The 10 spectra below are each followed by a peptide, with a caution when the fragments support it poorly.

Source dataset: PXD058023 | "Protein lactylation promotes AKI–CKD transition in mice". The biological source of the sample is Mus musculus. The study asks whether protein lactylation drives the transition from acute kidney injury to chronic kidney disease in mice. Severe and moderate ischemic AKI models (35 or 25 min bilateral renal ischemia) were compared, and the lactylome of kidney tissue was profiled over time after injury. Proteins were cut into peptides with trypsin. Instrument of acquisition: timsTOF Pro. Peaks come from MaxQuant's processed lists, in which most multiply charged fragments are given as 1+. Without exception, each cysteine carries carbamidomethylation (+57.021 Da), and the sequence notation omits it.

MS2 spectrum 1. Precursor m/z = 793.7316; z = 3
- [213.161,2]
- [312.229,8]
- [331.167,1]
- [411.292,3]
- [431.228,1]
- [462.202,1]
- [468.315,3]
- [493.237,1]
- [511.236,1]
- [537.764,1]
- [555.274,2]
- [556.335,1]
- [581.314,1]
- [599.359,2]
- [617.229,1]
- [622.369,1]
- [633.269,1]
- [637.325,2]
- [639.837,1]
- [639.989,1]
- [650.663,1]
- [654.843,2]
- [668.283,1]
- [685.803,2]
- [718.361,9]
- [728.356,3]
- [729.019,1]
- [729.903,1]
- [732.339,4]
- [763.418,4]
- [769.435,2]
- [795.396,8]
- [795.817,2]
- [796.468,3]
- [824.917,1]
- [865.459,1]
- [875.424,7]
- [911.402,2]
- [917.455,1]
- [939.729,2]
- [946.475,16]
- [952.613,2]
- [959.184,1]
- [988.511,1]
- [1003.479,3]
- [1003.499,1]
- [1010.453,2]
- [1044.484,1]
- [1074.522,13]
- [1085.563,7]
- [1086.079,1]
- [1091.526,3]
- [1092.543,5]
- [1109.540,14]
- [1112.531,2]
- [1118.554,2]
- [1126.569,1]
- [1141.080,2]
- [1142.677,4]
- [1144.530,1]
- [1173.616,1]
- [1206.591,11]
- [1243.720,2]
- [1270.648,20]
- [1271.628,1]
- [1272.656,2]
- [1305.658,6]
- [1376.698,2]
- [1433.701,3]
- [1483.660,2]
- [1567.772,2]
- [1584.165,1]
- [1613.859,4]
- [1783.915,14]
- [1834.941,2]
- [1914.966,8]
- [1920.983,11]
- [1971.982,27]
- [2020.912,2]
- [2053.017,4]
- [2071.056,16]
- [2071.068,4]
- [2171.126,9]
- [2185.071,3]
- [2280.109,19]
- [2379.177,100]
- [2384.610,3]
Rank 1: VPMMSSVK(hib)YPVAQFDDHTLK
Assignment confidence: possible
Peak annotations: 728.356 [y(6)] | 875.424 [y(7)] | 1003.479 [y(8)] | 1074.522 [y(9)] | 537.764 [y(9)^2] | 1270.648 [y(11)] | 1433.701 [y(12)] | 1920.983 [y(16)] | 2280.109 [y(19)] | 633.269 [b(6)] | 732.339 [b(7)] | 946.475 [b(8)] | 1109.540 [b(9)] | 555.274 [b(9)^2] | 1206.591 [b(10)] | 1305.658 [b(11)] | 1376.698 [b(12)] | 493.237 [y(8)-H2O^2] | 1091.526 [b(9)-H2O] | 2379.177 [precursor] | 431.228 [internal-YPVA] | 462.202 [internal-AQFD]

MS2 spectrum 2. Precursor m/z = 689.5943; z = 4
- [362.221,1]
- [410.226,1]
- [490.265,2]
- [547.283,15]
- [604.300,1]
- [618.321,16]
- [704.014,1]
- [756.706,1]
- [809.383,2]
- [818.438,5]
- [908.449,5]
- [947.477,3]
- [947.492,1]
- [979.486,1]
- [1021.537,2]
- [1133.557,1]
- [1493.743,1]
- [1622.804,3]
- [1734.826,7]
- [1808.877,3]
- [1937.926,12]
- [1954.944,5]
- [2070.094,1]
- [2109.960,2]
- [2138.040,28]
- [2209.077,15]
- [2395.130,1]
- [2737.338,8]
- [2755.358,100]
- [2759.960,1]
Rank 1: KFFQEEVIPHHTEWEK(lac)AGEVSR
Assignment confidence: probable
Peak annotations: 490.265 [y(4)] | 547.283 [y(5)] | 618.321 [y(6)] | 818.438 [y(7)] | 947.477 [y(8)] | 1133.557 [y(9)] | 1734.826 [y(14)] | 809.383 [b(6)] | 908.449 [b(7)] | 1021.537 [b(8)] | 1493.743 [b(12)] | 1622.804 [b(13)] | 1808.877 [b(14)] | 1937.926 [b(15)] | 2138.040 [b(16)] | 2209.077 [b(17)] | 2395.130 [b(19)] | 2755.358 [precursor]

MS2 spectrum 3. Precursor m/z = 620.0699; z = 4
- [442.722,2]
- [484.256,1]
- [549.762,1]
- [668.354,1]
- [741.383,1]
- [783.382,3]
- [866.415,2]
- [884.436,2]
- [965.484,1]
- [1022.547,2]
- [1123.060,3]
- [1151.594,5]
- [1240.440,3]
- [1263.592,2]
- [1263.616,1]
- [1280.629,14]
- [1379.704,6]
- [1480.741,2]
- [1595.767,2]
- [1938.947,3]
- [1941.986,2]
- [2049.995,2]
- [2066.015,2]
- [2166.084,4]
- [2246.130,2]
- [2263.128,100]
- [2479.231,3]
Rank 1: TLPVQEK(hib)DTVEESARPHLEGR
Assignment confidence: probable
Peak annotations: 1022.547 [y(9)] | 1151.594 [y(10)] | 1280.629 [y(11)] | 1379.704 [y(12)] | 1480.741 [y(13)] | 1595.767 [y(14)] | 1938.947 [y(16)] | 2166.084 [y(18)] | 2263.128 [y(19)] | 668.354 [b(6)] | 2246.130 [b(19)] | 1263.616 [y(11)-NH3] | 2049.995 [y(17)-NH3] | 1123.060 [y(19)-H2O^2] | 783.382 [internal-PVQEK(hib)D]

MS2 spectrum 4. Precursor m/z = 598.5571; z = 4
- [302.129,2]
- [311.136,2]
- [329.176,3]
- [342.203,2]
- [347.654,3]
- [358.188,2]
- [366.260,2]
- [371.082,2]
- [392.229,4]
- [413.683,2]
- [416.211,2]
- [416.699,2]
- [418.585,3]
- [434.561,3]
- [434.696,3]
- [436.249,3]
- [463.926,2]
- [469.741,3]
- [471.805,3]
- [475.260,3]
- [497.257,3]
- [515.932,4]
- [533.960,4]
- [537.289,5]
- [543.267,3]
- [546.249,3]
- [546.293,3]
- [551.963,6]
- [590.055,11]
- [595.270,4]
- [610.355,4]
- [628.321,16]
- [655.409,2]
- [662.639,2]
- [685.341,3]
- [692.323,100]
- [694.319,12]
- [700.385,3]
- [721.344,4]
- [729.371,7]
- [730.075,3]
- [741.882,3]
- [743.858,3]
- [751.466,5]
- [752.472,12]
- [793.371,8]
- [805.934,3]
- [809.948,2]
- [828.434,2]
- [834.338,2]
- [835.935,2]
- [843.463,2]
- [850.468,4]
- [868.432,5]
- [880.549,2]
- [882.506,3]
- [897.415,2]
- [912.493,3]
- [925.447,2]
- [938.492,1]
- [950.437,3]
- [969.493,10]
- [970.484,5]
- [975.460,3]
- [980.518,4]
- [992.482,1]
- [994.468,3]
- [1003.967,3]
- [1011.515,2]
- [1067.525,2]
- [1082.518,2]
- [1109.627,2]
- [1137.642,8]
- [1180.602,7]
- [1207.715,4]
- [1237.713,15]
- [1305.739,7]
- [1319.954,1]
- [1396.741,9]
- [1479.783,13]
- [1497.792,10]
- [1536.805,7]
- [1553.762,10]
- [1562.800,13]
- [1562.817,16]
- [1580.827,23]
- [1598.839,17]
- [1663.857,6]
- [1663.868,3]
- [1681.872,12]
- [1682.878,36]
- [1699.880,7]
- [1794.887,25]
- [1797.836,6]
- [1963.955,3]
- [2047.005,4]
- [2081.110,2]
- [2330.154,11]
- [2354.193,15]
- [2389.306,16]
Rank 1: K(hib)PVGKYHIQVCTTTPCM(ox)LR
Assignment confidence: unlikely
Other candidates: KPVGK(hib)YHIQVCTTTPCM(ox)LR - unlikely
These differ only in where the modification sits.
Peak annotations under the best match: 595.270 [y(4)] | 692.323 [y(5)] | 793.371 [y(6)] | 1137.642 [b(9)] | 1396.741 [b(11)] | 1497.792 [b(12)] | 1598.839 [b(13)] | 1699.880 [b(14)] | 628.321 [y(5)-CH4SO] | 729.371 [y(6)-CH4SO] | 1479.783 [b(12)-H2O] | 1580.827 [b(13)-H2O] | 1681.872 [b(14)-H2O] | 970.484 [b(16)-NH3^2]

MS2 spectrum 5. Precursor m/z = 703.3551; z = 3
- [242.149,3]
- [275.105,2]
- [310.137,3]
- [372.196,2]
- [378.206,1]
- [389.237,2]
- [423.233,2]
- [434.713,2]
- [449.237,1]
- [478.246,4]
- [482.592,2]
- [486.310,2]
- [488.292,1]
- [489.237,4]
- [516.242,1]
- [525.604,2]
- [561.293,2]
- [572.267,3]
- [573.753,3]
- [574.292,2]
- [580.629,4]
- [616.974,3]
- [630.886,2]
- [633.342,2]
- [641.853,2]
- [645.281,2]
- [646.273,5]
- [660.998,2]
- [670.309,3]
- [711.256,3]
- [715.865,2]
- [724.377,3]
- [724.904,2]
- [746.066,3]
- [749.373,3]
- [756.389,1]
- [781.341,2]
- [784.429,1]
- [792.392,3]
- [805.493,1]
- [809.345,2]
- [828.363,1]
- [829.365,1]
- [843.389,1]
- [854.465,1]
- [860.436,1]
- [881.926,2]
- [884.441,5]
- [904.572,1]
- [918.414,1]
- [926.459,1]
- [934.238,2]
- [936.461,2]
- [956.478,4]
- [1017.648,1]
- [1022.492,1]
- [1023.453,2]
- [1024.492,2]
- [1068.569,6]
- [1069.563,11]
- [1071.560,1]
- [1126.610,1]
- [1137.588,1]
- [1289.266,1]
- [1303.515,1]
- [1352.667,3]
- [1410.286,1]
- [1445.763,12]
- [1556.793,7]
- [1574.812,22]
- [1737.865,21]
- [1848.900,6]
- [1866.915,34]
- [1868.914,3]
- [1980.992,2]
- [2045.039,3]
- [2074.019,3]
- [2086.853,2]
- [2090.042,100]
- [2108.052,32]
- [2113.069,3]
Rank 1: QIEYEYK(hib)LAQALHEMR
Assignment confidence: probable
Peak annotations: 572.267 [y(4)] | 756.389 [y(6)] | 884.441 [y(7)] | 478.246 [y(8)^2] | 1068.569 [y(9)] | 641.853 [y(10)^2] | 1445.763 [y(11)] | 1574.812 [y(12)] | 1737.865 [y(13)] | 1866.915 [y(14)] | 242.149 [b(2)] | 1352.667 [b(10)] | 633.342 [y(10)-NH3^2] | 1556.793 [y(12)-H2O] | 860.436 [y(13)-H2O^2] | 1848.900 [y(14)-H2O] | 516.242 [b(4)-H2O] | 645.281 [b(5)-H2O] | 646.273 [b(5)-NH3] | 809.345 [b(6)-NH3] | 1022.492 [b(7)-H2O] | 1023.453 [b(7)-NH3] | 2108.052 [precursor] | 670.309 [internal-YEYK(hib)]

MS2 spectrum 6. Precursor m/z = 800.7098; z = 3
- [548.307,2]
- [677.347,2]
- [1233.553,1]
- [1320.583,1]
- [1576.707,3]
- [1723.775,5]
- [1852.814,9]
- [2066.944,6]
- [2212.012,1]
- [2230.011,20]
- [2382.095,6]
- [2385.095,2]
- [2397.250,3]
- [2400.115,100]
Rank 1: AVYK(hib)EFQQSNWHTVGCGFR
Assignment confidence: possible
Peak annotations: 1233.553 [y(10)] | 1320.583 [y(11)] | 1576.707 [y(13)] | 1723.775 [y(14)] | 1852.814 [y(15)] | 2066.944 [y(16)] | 2230.011 [y(17)] | 548.307 [b(4)] | 677.347 [b(5)] | 2212.012 [y(17)-H2O] | 2400.115 [precursor]

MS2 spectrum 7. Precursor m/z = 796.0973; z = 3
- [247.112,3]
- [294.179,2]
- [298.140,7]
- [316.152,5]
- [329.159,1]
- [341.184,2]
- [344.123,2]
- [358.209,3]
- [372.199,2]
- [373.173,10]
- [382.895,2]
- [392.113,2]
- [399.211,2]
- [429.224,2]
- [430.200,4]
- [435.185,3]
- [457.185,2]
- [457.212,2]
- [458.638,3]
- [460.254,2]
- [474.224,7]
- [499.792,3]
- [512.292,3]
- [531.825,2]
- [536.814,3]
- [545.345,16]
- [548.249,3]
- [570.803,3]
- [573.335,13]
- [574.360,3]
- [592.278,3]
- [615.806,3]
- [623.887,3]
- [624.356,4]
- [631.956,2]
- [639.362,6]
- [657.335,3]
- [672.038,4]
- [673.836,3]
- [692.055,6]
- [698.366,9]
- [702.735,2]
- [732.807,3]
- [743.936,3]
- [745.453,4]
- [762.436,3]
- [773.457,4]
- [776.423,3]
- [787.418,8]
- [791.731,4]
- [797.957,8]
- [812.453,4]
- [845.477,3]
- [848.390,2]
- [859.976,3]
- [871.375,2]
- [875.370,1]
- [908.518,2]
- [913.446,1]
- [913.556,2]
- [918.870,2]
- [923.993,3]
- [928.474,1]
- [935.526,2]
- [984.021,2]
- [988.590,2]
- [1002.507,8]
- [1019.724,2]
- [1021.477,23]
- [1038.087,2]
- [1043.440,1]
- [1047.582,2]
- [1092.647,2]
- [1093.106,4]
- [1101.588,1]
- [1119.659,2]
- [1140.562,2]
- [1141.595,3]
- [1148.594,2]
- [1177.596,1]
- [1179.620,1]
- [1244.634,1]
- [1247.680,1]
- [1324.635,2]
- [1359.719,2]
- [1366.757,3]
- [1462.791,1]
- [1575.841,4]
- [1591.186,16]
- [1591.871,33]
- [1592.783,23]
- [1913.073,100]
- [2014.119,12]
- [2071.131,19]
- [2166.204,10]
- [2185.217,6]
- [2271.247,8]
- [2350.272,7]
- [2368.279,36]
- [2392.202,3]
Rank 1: DSLGTPGAAHLIIK(hib)DLGEIHSR
Assignment confidence: probable
Peak annotations: 399.211 [y(3)] | 512.292 [y(4)] | 698.366 [y(6)] | 570.803 [y(9)^2] | 1366.757 [y(11)] | 908.518 [y(16)^2] | 1913.073 [y(17)] | 2014.119 [y(18)] | 2071.131 [y(19)] | 2271.247 [y(21)] | 316.152 [b(3)] | 373.173 [b(4)] | 474.224 [b(5)] | 1575.841 [b(15)] | 2166.204 [y(20)-H2O] | 298.140 [b(3)-H2O] | 1002.507 [b(11)-H2O]

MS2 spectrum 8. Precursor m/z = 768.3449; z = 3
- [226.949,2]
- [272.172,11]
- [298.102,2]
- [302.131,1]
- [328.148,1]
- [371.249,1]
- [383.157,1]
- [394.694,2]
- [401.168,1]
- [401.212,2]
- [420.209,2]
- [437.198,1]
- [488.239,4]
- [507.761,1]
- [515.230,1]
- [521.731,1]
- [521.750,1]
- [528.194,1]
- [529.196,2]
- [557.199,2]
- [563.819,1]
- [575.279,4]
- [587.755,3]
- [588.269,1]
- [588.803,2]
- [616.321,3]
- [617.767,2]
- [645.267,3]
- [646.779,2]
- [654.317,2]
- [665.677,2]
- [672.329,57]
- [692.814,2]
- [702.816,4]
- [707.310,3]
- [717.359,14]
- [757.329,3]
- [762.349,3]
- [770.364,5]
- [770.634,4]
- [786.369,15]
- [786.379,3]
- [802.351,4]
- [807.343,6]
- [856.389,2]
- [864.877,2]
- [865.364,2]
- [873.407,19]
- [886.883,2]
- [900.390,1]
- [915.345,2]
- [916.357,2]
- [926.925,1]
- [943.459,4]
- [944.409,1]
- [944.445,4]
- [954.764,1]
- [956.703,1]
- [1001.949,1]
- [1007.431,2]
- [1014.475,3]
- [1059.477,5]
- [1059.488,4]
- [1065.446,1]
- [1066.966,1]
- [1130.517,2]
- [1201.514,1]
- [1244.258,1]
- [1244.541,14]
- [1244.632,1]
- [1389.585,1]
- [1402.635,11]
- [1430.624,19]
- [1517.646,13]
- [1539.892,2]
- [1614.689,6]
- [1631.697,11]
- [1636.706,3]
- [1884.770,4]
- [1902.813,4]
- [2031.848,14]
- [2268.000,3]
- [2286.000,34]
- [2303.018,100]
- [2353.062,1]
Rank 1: HYK(hib)TTPEADDWSNPSSEPR
Assignment confidence: probable
Peak annotations: 272.172 [y(2)] | 401.212 [y(3)] | 488.239 [y(4)] | 575.279 [y(5)] | 672.329 [y(6)] | 786.369 [y(7)] | 873.407 [y(8)] | 1059.488 [y(9)] | 587.755 [y(10)^2] | 645.267 [y(11)^2] | 1001.949 [y(17)^2] | 616.321 [b(4)] | 717.359 [b(5)] | 943.459 [b(7)] | 1014.475 [b(8)] | 1244.541 [b(10)] | 1430.624 [b(11)] | 1517.646 [b(12)] | 1631.697 [b(13)] | 864.877 [b(14)^2] | 1902.813 [b(16)] | 2031.848 [b(17)] | 654.317 [y(6)-H2O] | 856.389 [y(8)-NH3] | 521.731 [y(9)-NH3^2] | 707.310 [b(11)-NH3^2] | 1614.689 [b(13)-NH3] | 807.343 [b(13)-H2O^2] | 1884.770 [b(16)-H2O] | 1007.431 [b(17)-H2O^2] | 762.349 [precursor-H2O^3] | 2303.018 [precursor] | 328.148 [internal-TPE] | 401.168 [internal-PSSE] | 528.194 [internal-PEADD]

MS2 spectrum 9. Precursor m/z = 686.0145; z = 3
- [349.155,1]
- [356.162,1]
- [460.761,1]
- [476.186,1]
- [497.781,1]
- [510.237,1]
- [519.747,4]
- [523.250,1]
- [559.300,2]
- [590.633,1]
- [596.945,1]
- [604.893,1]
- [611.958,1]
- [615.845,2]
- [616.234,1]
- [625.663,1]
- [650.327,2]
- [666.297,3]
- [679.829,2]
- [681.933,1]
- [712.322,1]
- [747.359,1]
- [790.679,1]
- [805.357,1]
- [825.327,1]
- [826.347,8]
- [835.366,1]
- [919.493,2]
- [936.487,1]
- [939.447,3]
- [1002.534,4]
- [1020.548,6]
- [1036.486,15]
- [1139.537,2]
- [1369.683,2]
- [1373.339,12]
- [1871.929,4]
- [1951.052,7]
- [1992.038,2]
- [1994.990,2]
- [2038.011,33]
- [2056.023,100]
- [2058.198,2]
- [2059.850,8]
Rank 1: LPVHK(hib)SGNTPLDM(ox)NQFR
Assignment confidence: unlikely
Peak annotations: 356.162 [y(5)^2] | 826.347 [y(6)] | 939.447 [y(7)] | 1036.486 [y(8)] | 919.493 [b(8)] | 1020.548 [b(9)] | 559.300 [b(10)^2] | 615.845 [b(11)^2] | 510.237 [y(8)-NH3^2] | 1002.534 [b(9)-H2O] | 2056.023 [precursor]

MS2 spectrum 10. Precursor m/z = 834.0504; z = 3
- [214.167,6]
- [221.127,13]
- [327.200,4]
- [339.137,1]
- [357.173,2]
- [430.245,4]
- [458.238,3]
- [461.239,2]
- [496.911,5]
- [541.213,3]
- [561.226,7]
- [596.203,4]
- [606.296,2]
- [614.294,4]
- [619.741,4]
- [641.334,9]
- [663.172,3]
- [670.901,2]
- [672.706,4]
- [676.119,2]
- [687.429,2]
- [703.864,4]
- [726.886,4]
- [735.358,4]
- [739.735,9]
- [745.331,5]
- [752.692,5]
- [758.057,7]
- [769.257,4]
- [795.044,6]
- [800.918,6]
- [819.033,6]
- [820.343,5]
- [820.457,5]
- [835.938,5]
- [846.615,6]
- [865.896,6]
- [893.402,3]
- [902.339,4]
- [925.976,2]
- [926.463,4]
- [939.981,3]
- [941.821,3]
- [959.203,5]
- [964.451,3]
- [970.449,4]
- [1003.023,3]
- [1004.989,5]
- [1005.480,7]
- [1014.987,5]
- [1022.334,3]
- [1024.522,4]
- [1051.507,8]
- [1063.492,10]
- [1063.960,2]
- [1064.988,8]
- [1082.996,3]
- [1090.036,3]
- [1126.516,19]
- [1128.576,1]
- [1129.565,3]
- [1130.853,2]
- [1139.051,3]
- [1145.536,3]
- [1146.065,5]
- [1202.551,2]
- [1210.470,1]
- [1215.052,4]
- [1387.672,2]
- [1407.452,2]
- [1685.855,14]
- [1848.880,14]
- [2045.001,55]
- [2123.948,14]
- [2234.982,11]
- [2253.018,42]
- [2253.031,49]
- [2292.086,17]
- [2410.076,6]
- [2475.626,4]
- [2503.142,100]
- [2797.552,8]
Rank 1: TFQDCYSSK(lac)FLSHWDHITR
Assignment confidence: unlikely
Peak annotations: 641.334 [y(5)] | 1051.507 [y(8)] | 1685.855 [y(13)] | 1848.880 [y(14)] | 1004.989 [y(15)^2] | 2123.948 [y(16)] | 1126.516 [y(17)^2] | 902.339 [b(7)] | 2234.982 [y(17)-NH3] | 221.127 [a(2)]